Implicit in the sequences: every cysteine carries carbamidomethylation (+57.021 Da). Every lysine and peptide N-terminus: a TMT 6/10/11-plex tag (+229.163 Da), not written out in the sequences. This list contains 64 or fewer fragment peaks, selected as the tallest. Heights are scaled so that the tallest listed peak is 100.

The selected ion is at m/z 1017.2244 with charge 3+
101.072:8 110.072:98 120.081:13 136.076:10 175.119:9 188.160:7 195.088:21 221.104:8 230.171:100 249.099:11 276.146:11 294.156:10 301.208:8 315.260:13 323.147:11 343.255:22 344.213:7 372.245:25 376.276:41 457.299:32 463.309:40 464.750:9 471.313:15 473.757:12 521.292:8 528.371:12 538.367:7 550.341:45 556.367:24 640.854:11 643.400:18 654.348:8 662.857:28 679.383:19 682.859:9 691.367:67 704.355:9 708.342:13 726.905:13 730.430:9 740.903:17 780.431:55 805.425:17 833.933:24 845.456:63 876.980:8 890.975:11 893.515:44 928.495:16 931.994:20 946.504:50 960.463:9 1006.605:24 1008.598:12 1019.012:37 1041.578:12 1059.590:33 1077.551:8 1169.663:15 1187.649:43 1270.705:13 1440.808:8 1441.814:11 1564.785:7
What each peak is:
| m/z | ion |
|---|---|
| 376.28 | y(1) +K |
| 463.31 | y(2) +S |
| 550.34 | y(3) +S |
| 679.38 | y(4) +E |
| 780.43 | y(5) +T |
| 893.52 | y(6) +L |
| 1006.61 | y(7) +L |
| 1169.66 | y(8) +Y |
| 1270.71 | y(9) +T |
| 1440.81 | y(11) +GL |
| 343.26 | b(1) +L |
| 457.30 | b(2) +N |
| 556.37 | b(3) +V |
| 643.40 | b(4) +S |
| 730.43 | b(5) +S |
| 845.46 | b(6) +D |
| 946.50 | b(7) +T |
| 1059.59 | b(8) +I |
| 1187.65 | b(9) +Q |
| 662.86 | b(10)++ +H |
| 691.37 | b(11)++ +G |
| 740.90 | b(12)++ +V |
| 805.43 | b(13)++ +E |
| 833.93 | b(14)++ +G |
| 928.50 | b(7)-H2O |
| 1041.58 | b(8)-H2O |
| 654.35 | b(10)-NH3++ |
| 682.86 | b(11)-NH3++ |
| 315.26 | a(1) |
| 528.37 | a(3) |
| 195.09 | HG internal |
| 294.16 | HGV internal |
| 323.15 | QHG internal |
| 101.07 | imm. Q |
| 110.07 | imm. H |
| 136.08 | imm. Y |
| 230.17 | intact tag |
| 1441.81 | y(11) isotope |
ID: LNVSSDTIQHGVEGLTYLLTESSK (confidence 99%)
Mods: only the fixed ones
Theoretical neutral mass: 3048.6385 Da
Error: +4.2 ppm
Intensity explained: 78%
Cleavages seen: 23 of 23
Precursor neutral mass: 3048.651 Da

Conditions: The sample derives from Mus musculus. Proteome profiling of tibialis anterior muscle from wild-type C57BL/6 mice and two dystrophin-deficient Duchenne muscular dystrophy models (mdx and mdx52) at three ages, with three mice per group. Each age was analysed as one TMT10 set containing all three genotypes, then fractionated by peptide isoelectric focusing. Experimental condition: strain: C57BL/6 background; material: tibialis anterior muscle; health: mixed: healthy and Duchenne muscular dystrophy models; time: 16 weeks of age; multiplexed genotypes: wild type, mdx, mdx52 (3 mice each); fraction: IEF fraction 57. Digest: trypsin. Spectra were acquired by HCD fragmentation; the instrument was Q Exactive.